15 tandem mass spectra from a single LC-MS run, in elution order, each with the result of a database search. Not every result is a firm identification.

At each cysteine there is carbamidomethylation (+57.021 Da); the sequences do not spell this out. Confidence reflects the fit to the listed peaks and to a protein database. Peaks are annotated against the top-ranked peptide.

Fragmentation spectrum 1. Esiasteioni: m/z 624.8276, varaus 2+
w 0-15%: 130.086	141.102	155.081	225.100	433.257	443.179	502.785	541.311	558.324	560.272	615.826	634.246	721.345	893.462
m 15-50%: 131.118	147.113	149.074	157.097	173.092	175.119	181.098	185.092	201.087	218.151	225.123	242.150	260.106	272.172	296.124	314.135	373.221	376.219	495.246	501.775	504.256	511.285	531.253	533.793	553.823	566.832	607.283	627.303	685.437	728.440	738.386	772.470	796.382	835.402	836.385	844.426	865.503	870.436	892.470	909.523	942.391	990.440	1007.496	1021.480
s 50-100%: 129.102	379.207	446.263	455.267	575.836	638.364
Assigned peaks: 147.113 is y1 | 870.436 is y7 | 1007.496 is y8 | 504.256 is y8^2+ | 242.150 is b2 | 379.207 is b3 | 129.102 is y1-H2O | 130.086 is y1-NH3 | 685.437 is y6-H3PO4 | 772.470 is y7-H3PO4 | 909.523 is y8-H3PO4 | 455.267 is y8-H3PO4^2+ | 495.246 is y8-H2O^2+ | 225.123 is b2-NH3 | 502.785 is b9-H3PO4^2+ | 575.836 is parent-H3PO4^2+ | 615.826 is parent-H2O^2+
Sequence: LQHSTS(+79.97)VLRK
Certainty: uncertain
Other possibilities: LQHST(+79.97)SVLRK (outside chance)
The fragments leave the site open.
Protein: IQ motif and SEC7 domain-containing protein 1 (Iqsec1, Q8R0S2) | Residues: 83-92

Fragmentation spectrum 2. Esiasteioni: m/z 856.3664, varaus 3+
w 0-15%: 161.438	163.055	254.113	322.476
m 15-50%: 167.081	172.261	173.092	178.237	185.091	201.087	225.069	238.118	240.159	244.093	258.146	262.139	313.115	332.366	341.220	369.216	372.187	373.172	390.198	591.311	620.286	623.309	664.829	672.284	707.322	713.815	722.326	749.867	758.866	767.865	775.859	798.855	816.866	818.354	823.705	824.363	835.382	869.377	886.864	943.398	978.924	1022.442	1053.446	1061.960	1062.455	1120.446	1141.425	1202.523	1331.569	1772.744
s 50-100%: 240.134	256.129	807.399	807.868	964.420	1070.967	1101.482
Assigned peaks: 262.139 is y2 | 390.198 is y3 | 620.286 is y5 | 707.322 is y6 | 835.382 is y7 | 964.420 is y8 | 1101.482 is y9 | 1202.523 is y10 | 1331.569 is y11 | 201.087 is b2 | 372.187 is y3-H2O | 373.172 is y3-NH3 | 818.354 is y7-NH3 | 886.864 is y15-H3PO4^2+ | 943.398 is y16-H3PO4^2+ | 978.924 is y17-H3PO4^2+ | 1022.442 is y18-H3PO4^2+ | 1070.967 is y19-H3PO4^2+ | 173.092 is a2 | 823.705 is parent-H3PO4^3+ | 238.118 is int. PSA-H2O | 256.129 is int. PSA | 369.216 is int. PSAL
Sequence: AEKPSALNS(+79.97)EEETHEQSTEQDK
Certainty: secure
Bond coverage: 10 of 21 | Protein: SPARC-like protein 1 (Sparcl1, P70663) | Residues: 62-83

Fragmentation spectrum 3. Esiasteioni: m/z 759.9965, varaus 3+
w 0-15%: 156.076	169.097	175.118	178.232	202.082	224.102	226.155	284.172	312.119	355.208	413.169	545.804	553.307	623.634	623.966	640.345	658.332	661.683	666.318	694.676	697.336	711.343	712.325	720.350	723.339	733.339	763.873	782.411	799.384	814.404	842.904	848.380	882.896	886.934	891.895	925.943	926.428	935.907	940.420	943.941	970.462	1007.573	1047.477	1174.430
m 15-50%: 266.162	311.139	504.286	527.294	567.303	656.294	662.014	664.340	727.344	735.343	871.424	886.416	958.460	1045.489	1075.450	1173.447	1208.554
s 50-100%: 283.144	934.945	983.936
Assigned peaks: 284.172 is y2 | 782.411 is y6 | 1007.573 is y8 | 504.286 is y8^2+ | 723.339 is y11^2+ | 983.936 is y15^2+ | 656.294 is y15^3+ | 312.119 is b3 | 413.169 is b4 | 666.318 is b6 | 266.162 is y2-H2O | 545.804 is y9-H3PO4^2+ | 934.945 is y15-H3PO4^2+ | 970.462 is y16-H3PO4^2+ | 1075.450 is y17-NH3^2+ | 735.343 is b7-H3PO4 | 1173.447 is b10-H3PO4 | 727.344 is parent-H3PO4^3+
Sequence: (-17.03)-QEATPRS(+79.97)PCT(+79.97)PKEQQLHK
Certainty: secure
Bond coverage: 7 of 17 | Protein: Microtubule-associated protein 1A (Map1a, Q9QYR6) | Residues: 1153-1170
Further peaks fit a co-eluting peptide: FYYSSGSSSPTHAK, charge 2, m/z 759.85; its peaks: 311.139 is b2 | 355.208 is y3 | 553.307 is y5 | 640.345 is y6 | 814.404 is y8 | 871.424 is y9 | 958.460 is y10 | 1045.489 is y11 | 1208.554 is y12

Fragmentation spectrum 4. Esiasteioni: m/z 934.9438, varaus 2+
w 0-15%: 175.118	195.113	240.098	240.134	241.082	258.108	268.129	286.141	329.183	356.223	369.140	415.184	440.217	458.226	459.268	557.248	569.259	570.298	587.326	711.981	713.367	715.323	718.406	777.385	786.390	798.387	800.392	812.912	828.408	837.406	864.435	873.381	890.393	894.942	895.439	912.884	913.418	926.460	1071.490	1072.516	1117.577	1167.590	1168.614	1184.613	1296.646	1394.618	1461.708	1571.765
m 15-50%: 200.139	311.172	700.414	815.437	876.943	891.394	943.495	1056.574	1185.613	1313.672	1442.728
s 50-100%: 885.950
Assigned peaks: 557.248 is y4 | 798.387 is y6 | 913.418 is y7 | 200.139 is b2 | 329.183 is b3 | 458.226 is b4 | 715.323 is b6 | 828.408 is b7 | 1071.490 is b9 | 459.268 is y4-H3PO4 | 587.326 is y5-H3PO4 | 700.414 is y6-H3PO4 | 815.437 is y7-H3PO4 | 943.495 is y8-H3PO4 | 1056.574 is y9-H3PO4 | 1185.613 is y10-H3PO4 | 1313.672 is y11-H3PO4 | 1394.618 is y11-NH3 | 1442.728 is y12-H3PO4 | 1571.765 is y13-H3PO4 | 786.390 is y13-H3PO4^2+ | 311.172 is b3-H2O | 440.217 is b4-H2O | 569.259 is b5-NH3 | 812.912 is b14-H3PO4^2+ | 885.950 is parent-H3PO4^2+ | 240.098 is int. EQ-H2O | 258.108 is int. EQ
Sequence: AKEEQELQDIQSRS(+79.97)K
Certainty: favoured
Other possibilities: AKEEQELQDIQS(+79.97)RSK (outside chance)
The fragments leave the site open.
Protein: Neuronal membrane glycoprotein M6-b (Gpm6b, P35803) | Residues: 307-321

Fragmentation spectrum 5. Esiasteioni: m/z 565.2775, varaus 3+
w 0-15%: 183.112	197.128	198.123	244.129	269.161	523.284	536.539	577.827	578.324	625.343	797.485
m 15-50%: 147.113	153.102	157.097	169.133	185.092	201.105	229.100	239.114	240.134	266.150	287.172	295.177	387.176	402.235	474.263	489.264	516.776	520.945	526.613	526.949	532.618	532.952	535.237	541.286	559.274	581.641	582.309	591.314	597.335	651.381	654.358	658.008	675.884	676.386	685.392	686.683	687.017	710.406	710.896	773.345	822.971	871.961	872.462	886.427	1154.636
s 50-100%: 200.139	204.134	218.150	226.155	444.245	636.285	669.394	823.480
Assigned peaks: 147.113 is y1 | 204.134 is y2 | 535.237 is y5 | 636.285 is y6 | 773.345 is y7 | 387.176 is y7^2+ | 886.427 is y8 | 591.314 is y11-H3PO4^2+ | 597.335 is b6-H3PO4 | 532.618 is parent-H3PO4^3+ | 559.274 is parent-H2O^3+ | 532.952 is parent-H3PO4^3+ isotope
Sequence: GTQKS(+79.97)IIIHTSEDGK
Certainty: probable
Other possibilities: GT(+79.97)QKSIIIHTSEDGK (outside chance)
The fragments leave the site open.
Bond coverage: 6 of 14 | Protein: Cannabinoid receptor 1 (Cnr1, P47746) | Residues: 313-327

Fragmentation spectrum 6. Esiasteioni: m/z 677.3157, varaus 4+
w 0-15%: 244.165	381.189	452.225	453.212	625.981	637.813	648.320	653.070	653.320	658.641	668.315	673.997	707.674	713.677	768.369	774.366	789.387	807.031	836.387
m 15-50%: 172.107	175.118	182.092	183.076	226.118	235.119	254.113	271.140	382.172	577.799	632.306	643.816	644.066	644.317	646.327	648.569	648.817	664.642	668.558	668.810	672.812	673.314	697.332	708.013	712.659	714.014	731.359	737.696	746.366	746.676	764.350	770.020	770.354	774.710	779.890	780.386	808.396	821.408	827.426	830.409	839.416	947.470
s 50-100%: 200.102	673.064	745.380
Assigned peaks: 175.118 is y1 | 827.426 is y7 | 577.799 is y11^2+ | 646.327 is y12^2+ | 745.380 is y14^2+ | 664.642 is y18^3+ | 712.659 is y20^3+ | 770.020 is y22^3+ | 836.387 is y24^3+ | 200.102 is b2 | 271.140 is b3 | 637.813 is y12-NH3^2+ | 779.890 is y15-H3PO4^2+ | 830.409 is y16-H3PO4^2+ | 947.470 is y18-H3PO4^2+ | 182.092 is b2-H2O | 183.076 is b2-NH3 | 254.113 is b3-NH3 | 381.189 is b4-H2O | 382.172 is b4-NH3 | 452.225 is b5-H2O | 453.212 is b5-NH3 | 697.332 is b8-H2O | 172.107 is a2 | 672.812 is parent-H2O^4+ | 673.064 is parent-NH3^4+ | 235.119 is int. PH | 673.314 is parent-NH3^4+ isotope | 770.354 is y22^3+ isotope | 780.386 is y15-H3PO4^2+ isotope
Sequence: QAAQATGSPHTS(+79.97)PTHGGGRPMPMPVR
Certainty: probable
Bond coverage: 10 of 25

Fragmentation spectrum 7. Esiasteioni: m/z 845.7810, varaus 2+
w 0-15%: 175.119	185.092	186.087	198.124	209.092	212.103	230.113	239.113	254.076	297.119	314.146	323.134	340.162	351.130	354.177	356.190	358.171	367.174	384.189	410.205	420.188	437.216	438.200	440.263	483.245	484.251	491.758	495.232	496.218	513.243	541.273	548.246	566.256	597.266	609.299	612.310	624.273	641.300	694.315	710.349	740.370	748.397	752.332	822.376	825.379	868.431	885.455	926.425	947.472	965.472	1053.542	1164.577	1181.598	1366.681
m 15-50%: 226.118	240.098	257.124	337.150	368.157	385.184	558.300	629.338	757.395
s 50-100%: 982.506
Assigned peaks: 175.119 is y1 | 609.299 is y5 | 710.349 is y6 | 825.379 is y7 | 926.425 is y8 | 358.171 is y3-NH3
Sequence: ADS(+79.97)S(+79.97)DETDTSFAER
Certainty: favoured
Other possibilities: ADSS(+79.97)DET(+79.97)DTSFAER (outside chance)
The fragments leave the site open.
Protein: Erythrocyte membrane protein band 4.1 like 1 (Epb41l1, E9PV14) | Residues: 735-748

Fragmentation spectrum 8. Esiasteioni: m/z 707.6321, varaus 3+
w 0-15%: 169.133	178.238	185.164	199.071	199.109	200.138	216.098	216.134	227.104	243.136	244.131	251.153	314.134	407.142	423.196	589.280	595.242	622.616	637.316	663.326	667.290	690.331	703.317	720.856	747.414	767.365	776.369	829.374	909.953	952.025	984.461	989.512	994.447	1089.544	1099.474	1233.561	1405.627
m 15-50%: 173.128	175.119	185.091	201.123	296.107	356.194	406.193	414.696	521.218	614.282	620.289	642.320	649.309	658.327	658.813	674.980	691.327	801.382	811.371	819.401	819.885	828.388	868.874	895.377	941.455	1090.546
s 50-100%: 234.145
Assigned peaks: 234.145 is y2 | 406.193 is y4 | 521.218 is y5 | 620.289 is y6 | 691.327 is y7 | 828.388 is y8 | 414.696 is y8^2+ | 216.134 is y2-H2O | 720.856 is y14-H3PO4^2+ | 868.874 is y16-H3PO4^2+ | 356.194 is b4-H3PO4 | 614.282 is b6-H3PO4 | 895.377 is b17-H3PO4^2+ | 674.980 is parent-H3PO4^3+ | 423.196 is int. HAVD
Sequence: SAKS(+79.97)EES(+79.97)LTSLHAVDGDSK
Certainty: outside chance
Other possibilities: SAKS(+79.97)EESLT(+79.97)SLHAVDGDSK (outside chance); SAKS(+79.97)EESLTS(+79.97)LHAVDGDSK (outside chance)
The fragments leave the site open.
Protein: Rho GTPase-activating protein 32 (Arhgap32, Q811P8) | Residues: 703-721

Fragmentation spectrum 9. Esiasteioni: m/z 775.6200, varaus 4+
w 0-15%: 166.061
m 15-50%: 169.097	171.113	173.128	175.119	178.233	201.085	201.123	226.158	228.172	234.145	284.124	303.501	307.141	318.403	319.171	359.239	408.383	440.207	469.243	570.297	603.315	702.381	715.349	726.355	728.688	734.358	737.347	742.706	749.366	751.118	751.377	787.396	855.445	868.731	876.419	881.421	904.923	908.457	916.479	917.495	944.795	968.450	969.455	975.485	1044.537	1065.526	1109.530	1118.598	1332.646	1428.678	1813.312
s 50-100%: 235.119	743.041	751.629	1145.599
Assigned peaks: 175.119 is y1 | 359.239 is y3 | 603.315 is y5 | 702.381 is y6 | 916.479 is y8 | 1044.537 is y9 | 1145.599 is y10 | 1428.678 is y13 | 904.923 is y17^2+ | 969.455 is y18^2+ | 171.113 is b2 | 787.396 is b16-H3PO4^2+ | 876.419 is b17-NH3^2+ | 751.118 is parent-H3PO4^4+ | 284.124 is int. PAD
Sequence: AVVKEGSVS(+79.97)PKEDGAHPADTQDVVEDALR
Certainty: favoured
Other possibilities: AVVKEGS(+79.97)VSPKEDGAHPADTQDVVEDALR (outside chance)
The fragments leave the site open.
Protein: Thioredoxin-related transmembrane protein 4 (Tmx4, Q8C0L0) | Residues: 296-324

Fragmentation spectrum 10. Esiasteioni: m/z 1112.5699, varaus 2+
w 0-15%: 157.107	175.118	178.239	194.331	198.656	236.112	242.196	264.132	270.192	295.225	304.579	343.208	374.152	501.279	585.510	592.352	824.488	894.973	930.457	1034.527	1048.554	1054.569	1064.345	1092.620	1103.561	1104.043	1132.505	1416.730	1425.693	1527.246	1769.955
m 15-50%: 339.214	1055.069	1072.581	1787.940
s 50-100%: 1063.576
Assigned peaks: 175.118 is y1 | 501.279 is y5 | 824.488 is y8 | 1092.620 is y12 | 1787.940 is y21 | 1034.527 is y23^2+ | 270.192 is b2 | 1132.505 is b12 | 157.107 is y1-H2O | 1769.955 is y21-H2O | 339.214 is b3-H3PO4 | 242.196 is a2 | 1063.576 is parent-H3PO4^2+ | 1103.561 is parent-H2O^2+ | 1104.043 is parent-NH3^2+
Sequence: RLS(+79.97)PPGGSGSGVPGGGPLLPTAGR
Certainty: probable
Bond coverage: 7 of 23 | Protein: Neuroligin-2 (Nlgn2, Q69ZK9) | Residues: 712-735

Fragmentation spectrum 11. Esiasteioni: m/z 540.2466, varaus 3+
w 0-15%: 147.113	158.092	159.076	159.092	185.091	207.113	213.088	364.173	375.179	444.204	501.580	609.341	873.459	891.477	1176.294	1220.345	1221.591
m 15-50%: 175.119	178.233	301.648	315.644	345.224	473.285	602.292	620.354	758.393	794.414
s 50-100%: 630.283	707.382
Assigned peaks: 175.119 is y1 | 345.224 is y3 | 473.285 is y4 | 620.354 is y5 | 707.382 is y6 | 794.414 is y7 | 891.477 is y8 | 375.179 is b3 | 158.092 is y1-NH3 | 873.459 is y8-H2O | 444.204 is b4-H3PO4 | 630.283 is b5-H3PO4 | 315.644 is b5-H3PO4^2+ | 364.173 is b6-H3PO4^2+ | 185.091 is int. PS | 159.092 is imm. W
Sequence: SRMS(+79.97)WPSSFQGLR
Certainty: favoured
Other possibilities: S(+79.97)RMSWPSSFQGLR (outside chance)
The fragments leave the site open.
Protein: Phosphodiesterase (Pde4d, E9PVU7) | Residues: 134-146

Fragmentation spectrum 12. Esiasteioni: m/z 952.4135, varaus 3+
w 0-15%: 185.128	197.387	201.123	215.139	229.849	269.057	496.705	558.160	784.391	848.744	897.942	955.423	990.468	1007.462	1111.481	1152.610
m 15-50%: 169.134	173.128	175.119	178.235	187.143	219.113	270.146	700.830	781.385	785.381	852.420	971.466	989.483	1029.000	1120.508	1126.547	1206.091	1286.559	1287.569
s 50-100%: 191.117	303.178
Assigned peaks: 175.119 is y1 | 303.178 is y2 | 781.385 is y6 | 852.420 is y7 | 989.483 is y8 | 1126.547 is y9 | 1286.559 is y10 | 785.381 is y13^2+ | 219.113 is b2 | 971.466 is y8-H2O | 897.942 is y15-NH3^2+ | 1120.508 is y19-H3PO4^2+ | 191.117 is a2 | 1287.569 is y10 isotope
Sequence: AFEGLDS(+79.97)DEELGLLCHHASYLDQR
Certainty: probable
Bond coverage: 9 of 23 | Protein: Signal-induced proliferation-associated 1-like protein 2 (Sipa1l2, Q80TE4) | Residues: 1585-1608

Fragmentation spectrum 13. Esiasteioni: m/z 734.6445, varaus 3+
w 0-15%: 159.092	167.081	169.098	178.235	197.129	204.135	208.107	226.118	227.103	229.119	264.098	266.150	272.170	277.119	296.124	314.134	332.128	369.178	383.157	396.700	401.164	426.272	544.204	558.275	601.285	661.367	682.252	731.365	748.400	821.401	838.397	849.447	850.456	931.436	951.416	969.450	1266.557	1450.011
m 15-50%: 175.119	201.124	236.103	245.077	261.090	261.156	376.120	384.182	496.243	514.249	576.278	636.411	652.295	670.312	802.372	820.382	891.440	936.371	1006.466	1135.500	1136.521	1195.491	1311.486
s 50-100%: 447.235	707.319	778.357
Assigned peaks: 204.135 is y2 | 261.156 is y3 | 447.235 is y4 | 576.278 is y5 | 707.319 is y6 | 778.357 is y7 | 891.440 is y8 | 1006.466 is y9 | 1135.500 is y10 | 1266.557 is y11 | 314.134 is b3 | 401.164 is b4 | 514.249 is b5 | 601.285 is b6 | 936.371 is b9 | 1311.486 is b12 | 558.275 is y5-H2O | 167.081 is b2-H2O | 296.124 is b3-H2O | 383.157 is b4-H2O | 496.243 is b5-H2O | 670.312 is b7-H3PO4 | 838.397 is b9-H3PO4 | 169.098 is int. PA | 201.124 is int. SL | 227.103 is int. PE | 229.119 is int. DL | 245.077 is int. ED | 261.090 is int. ME | 332.128 is int. AME | 376.120 is int. MED | 544.204 is int. PAMED | 159.092 is imm. W
Sequence: SPESLSS(+79.97)PAMEDLAMEWGGK
Certainty: probable
Bond coverage: 14 of 19 | Protein: Microtubule-associated protein 1A (Map1a, Q9QYR6) | Residues: 1310-1329

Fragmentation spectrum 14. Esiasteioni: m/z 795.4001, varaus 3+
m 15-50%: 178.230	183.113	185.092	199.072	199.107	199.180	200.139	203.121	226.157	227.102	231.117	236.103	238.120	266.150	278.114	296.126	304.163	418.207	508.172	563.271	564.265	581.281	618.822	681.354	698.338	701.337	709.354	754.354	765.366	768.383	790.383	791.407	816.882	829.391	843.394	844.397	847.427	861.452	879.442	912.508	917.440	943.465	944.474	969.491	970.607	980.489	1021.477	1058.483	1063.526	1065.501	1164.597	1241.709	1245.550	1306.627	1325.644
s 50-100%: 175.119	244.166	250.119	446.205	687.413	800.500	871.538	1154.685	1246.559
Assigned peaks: 175.119 is y1 | 687.413 is y6 | 800.500 is y7 | 871.538 is y8 | 970.607 is y9 | 1154.685 is y11 | 1241.709 is y12 | 199.072 is b2-H3PO4 | 296.126 is b3-H3PO4 | 266.150 is int. PPA
Sequence: (+42.01)-SS(+79.97)PPAPGTAGPTSPSVALTNLALR
Certainty: favoured
Other possibilities: (+42.01)-S(+79.97)SPPAPGTAGPTSPSVALTNLALR (outside chance); (+42.01)-SSPPAPGTAGPTS(+79.97)PSVALTNLALR (outside chance)
The fragments leave the site open.
Protein: Serine and arginine-rich splicing factor 11 (Srsf11, E9Q6E5) | Residues: 2-25

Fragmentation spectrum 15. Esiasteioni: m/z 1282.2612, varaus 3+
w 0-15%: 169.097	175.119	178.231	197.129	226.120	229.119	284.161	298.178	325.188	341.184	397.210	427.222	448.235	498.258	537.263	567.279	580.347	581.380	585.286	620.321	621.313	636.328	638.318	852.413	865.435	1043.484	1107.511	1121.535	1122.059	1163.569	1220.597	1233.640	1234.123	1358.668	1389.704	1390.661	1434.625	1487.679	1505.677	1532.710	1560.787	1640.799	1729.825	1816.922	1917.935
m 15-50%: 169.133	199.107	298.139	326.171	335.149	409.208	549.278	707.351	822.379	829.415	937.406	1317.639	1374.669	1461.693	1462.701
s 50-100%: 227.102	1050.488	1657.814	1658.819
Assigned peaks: 175.119 is y1 | 335.149 is y2 | 448.235 is y3 | 549.278 is y4 | 620.321 is y5 | 707.351 is y6 | 822.379 is y7 | 937.406 is y8 | 1050.488 is y9 | 1163.569 is y10 | 1220.597 is y11 | 1317.639 is y12 | 1374.669 is y13 | 1461.693 is y14 | 1560.787 is y15 | 1657.814 is y16 | 829.415 is y16^2+ | 1121.535 is y22^2+ | 1532.710 is y30^2+ | 1640.799 is y16-NH3 | 1434.625 is b15-H3PO4 | 1505.677 is b16-H3PO4 | 169.097 is int. AP | 169.133 is int. PV-CO | 197.129 is int. PV | 199.107 is int. PE-CO | 227.102 is int. PE | 229.119 is int. EV | 284.161 is int. PVS | 298.139 is int. APE | 325.188 is int. GPGI | 326.171 is int. PEV | 341.184 is int. PVSG | 397.210 is int. VAPE | 427.222 is int. PEVT | 585.286 is int. PEVTSA | 1462.701 is y14 isotope | 1658.819 is y16 isotope
Sequence: LAS(+79.97)PSGSTSS(+79.97)GLEVVAPEVTSAPVSGPGILDDSATICR
Certainty: outside chance
Other possibilities: LAS(+79.97)PSGSTS(+79.97)SGLEVVAPEVTSAPVSGPGILDDSATICR (outside chance); LAS(+79.97)PSGS(+79.97)TSSGLEVVAPEVTSAPVSGPGILDDSATICR (outside chance); LAS(+79.97)PS(+79.97)GSTSSGLEVVAPEVTSAPVSGPGILDDSATICR (outside chance)
The fragments leave the site open.

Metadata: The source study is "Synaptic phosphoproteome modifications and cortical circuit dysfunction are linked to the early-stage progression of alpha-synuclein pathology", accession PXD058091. The sample derives from Mus musculus. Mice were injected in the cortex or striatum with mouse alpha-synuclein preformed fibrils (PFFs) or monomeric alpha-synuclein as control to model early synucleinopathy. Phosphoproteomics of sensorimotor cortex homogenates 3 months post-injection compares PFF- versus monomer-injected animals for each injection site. For digestion, trypsin was used. Fragmentation was carried out by HCD, with Orbitrap Fusion Lumos as the instrument.